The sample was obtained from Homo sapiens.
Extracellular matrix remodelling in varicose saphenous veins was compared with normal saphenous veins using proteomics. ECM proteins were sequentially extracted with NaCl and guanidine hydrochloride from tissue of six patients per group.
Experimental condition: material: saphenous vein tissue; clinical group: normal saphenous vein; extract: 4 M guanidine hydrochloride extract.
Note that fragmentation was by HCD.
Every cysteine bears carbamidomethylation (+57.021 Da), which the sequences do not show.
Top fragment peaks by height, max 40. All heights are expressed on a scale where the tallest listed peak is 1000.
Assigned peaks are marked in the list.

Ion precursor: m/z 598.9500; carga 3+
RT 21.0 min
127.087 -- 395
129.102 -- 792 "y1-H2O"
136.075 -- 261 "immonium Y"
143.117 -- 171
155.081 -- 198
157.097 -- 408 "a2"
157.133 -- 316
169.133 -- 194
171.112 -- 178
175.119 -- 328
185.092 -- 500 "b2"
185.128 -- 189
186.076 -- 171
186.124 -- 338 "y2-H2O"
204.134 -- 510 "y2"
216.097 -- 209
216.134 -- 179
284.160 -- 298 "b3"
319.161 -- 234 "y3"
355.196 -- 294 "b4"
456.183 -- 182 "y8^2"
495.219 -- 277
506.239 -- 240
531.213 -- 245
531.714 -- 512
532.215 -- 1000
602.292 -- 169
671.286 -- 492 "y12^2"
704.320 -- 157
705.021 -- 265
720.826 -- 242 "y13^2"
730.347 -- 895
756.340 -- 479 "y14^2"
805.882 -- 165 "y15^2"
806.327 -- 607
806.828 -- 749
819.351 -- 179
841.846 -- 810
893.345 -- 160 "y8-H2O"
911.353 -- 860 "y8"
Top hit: SPVAVSQSKPGCYDN(+0.98)GK
Chance of being right: 90%
Modified residues: deamidation on N15 | From protein: Fibronectin (FN1, P02751) | Location: 41-57 | Organism: Homo sapiens | Neutral mass: 1793.828 Da | Residues the ladder does not order: S1-P2, S6-K9, P10-D14, G16-K17